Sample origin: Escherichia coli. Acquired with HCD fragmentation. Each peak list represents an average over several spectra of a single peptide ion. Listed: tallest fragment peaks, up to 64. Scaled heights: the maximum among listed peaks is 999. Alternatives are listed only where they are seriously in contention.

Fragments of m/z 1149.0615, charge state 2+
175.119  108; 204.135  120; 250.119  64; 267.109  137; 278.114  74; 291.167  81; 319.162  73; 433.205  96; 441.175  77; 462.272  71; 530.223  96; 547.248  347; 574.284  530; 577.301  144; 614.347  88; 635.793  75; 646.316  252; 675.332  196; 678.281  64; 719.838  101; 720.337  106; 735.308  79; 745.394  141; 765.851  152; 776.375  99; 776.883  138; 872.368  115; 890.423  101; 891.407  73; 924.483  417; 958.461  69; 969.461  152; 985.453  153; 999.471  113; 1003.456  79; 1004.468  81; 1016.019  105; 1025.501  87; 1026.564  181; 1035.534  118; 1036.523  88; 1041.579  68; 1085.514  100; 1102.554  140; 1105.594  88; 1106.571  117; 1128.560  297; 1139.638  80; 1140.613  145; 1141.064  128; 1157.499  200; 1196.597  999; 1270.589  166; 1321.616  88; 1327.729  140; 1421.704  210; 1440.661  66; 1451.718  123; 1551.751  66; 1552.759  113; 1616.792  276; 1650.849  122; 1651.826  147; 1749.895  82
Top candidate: HEGPEGAGHLGDLPALVVN[Deamidated]NDGK
Certainty: highly likely, 85%
Competing matches: HEGPEGAGHLGDLPALVVNN[Deamidated]DGK, less likely, 10%
The doubt is over which residue is modified.
Mods: deamidation on N19
Calculated mass: 2296.1084 Da
Share of listed intensity explained: 28%
Bonds covered: 14 of 22
Taxon: Escherichia coli
Residues the ladder does not order: H1-E2, G3-A7, G11-D12, P14-A15, G22-K23
Peaks accounted for for the leading candidate:
y2: 204.14
b2: 267.11
y3: 319.16
y4: 433.21
y5-H2O: 530.22
b13++: 635.79
b7: 678.28
b15++: 719.84
b15++ 13C: 720.34
b8: 735.31
b16++: 776.38
b16++ 13C: 776.88
b9: 872.37
b10: 985.45
y21++: 1016.02
y11: 1140.61
b12: 1157.50
b13: 1270.59
b16: 1551.75
b16 13C: 1552.76
b17: 1650.85
b17 13C: 1651.83
b18: 1749.90